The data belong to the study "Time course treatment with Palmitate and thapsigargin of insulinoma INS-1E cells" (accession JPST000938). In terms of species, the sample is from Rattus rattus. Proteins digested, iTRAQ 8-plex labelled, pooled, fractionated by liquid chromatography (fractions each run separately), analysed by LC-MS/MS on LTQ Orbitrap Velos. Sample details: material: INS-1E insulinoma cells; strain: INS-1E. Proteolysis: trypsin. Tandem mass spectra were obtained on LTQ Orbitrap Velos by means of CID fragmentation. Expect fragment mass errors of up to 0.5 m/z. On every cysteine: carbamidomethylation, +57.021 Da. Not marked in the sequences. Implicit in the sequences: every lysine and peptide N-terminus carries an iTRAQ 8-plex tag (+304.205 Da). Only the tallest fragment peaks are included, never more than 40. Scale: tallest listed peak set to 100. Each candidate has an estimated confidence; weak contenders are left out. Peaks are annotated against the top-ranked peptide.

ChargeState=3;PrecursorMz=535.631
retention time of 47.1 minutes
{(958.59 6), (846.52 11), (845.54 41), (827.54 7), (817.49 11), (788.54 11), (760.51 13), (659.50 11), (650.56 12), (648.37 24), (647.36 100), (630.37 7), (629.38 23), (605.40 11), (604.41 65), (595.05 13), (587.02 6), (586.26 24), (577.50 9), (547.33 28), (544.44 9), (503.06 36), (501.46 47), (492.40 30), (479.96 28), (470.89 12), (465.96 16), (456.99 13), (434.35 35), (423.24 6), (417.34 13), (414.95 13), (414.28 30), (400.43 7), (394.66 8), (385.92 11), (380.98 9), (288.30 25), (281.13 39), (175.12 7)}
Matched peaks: 175.12 is y(1), 288.30 is y(2), 417.34 is y(3), 647.36 is y(5), 760.51 is y(6), 380.98 is y(6)++, 817.49 is y(7), 501.46 is y(9)++, 434.35 is b(1), 547.33 is b(2), 604.41 is b(3), 788.54 is b(5), 845.54 is b(6), 423.24 is b(6)++, 958.59 is b(7), 479.96 is b(7)++, 544.44 is b(8)++, 595.05 is b(9)++, 659.50 is b(10)++, 629.38 is y(5)-H2O, 492.40 is y(9)-H2O++, 577.50 is y(11)-H2O++, 827.54 is b(6)-H2O, 414.28 is b(6)-H2O++, 470.89 is b(7)-H2O++, 650.56 is b(10)-H2O++, 605.40 is b(3) M+1, 648.37 is y(5) M+1, 846.52 is b(6) M+1
Possible identities:
1) ELGPSGIETELR - 99%
Modifications: only the fixed ones | Matched intensity: 78% | Backbone bonds with an ion: 10 of 11 | Source protein: WD repeat domain 36 (Wdr36, F1MA04) | Order taken from the database: P4-S5